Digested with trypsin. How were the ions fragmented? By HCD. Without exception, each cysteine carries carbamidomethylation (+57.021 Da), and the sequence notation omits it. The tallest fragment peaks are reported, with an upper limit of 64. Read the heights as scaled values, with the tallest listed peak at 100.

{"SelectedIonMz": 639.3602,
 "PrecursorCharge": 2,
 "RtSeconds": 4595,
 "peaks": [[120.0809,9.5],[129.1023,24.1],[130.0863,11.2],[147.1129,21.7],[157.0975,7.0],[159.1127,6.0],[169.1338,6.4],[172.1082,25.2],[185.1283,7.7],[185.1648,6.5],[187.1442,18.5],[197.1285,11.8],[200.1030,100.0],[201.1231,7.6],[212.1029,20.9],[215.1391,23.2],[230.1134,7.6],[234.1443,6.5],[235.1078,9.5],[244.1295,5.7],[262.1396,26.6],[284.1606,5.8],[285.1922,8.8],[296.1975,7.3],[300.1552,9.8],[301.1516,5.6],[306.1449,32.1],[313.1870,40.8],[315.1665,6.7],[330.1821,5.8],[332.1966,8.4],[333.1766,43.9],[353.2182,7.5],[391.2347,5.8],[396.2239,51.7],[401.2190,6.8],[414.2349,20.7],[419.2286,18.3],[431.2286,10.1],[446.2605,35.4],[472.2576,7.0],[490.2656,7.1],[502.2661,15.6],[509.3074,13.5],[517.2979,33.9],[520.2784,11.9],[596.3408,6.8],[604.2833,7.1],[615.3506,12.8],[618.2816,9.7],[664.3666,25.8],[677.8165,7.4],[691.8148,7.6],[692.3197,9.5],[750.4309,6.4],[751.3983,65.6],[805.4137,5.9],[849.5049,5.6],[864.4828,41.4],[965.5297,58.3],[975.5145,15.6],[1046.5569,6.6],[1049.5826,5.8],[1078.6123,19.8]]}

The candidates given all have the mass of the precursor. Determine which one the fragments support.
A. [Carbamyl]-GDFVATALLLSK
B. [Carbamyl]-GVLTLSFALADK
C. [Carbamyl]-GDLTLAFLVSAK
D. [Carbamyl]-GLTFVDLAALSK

B, [Carbamyl]-GVLTLSFALADK. Match counts for b and y ions: 2 for A, 13 for B, 1 for C and 3 for D.

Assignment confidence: confident
Peak assignments:
- y1, 147.1129
- y2, 262.1396
- y3, 333.1766
- y4, 446.2605
- y5, 517.2979
- y6, 664.3666
- y7, 751.3983
- y8, 864.4828
- y9, 965.5297
- y10, 1078.6123
- b2, 200.1030
- b3, 313.1870
- b4, 414.2349
- y1-H2O, 129.1023
- y1-NH3, 130.0863
- y2-H2O, 244.1295
- y3-H2O, 315.1665
- b4-H2O, 396.2239
- b5-H2O, 509.3074
- b6-H2O, 596.3408
- a2, 172.1082
- a3, 285.1922
- int AL, 185.1283
- int LT-CO, 187.1442
- int LT-H2O, 197.1285
- int LS, 201.1231
- int LT, 215.1391
- int SF, 235.1078
- int LAD, 300.1552
- int SFA, 306.1449
- int FAL, 332.1966
- int LSFA, 419.2286
- imm F, 120.0809